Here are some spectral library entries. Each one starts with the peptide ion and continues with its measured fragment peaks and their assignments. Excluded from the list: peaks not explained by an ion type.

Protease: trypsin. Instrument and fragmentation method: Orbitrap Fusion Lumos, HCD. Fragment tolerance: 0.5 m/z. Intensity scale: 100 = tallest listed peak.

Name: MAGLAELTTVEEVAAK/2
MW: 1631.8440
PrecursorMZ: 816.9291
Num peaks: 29
175.1 15 a2
203.1 25 b2
242.2 20 b3-H2O
260.1 89 b3
289.2 16 y3
345.2 53 a4
373.2 23 b4
388.3 22 y4
416.3 23 a5
444.3 16 b5
517.4 19 y5
573.4 29 b6
646.4 32 y6
658.4 11 a7
668.4 12 b7-H2O
686.5 18 b7
745.5 23 y7
846.5 51 y8
847.4 15 y8 13C
947.6 100 y9
948.6 25 y9 13C
1060.7 76 y10
1061.7 27 y10 13C
1189.7 73 y11
1190.6 61 y11 13C
1260.7 100 y12
1261.7 62 y12 13C
1430.8 16 y14
1431.9 11 y14 13C
Chance of being right: 99%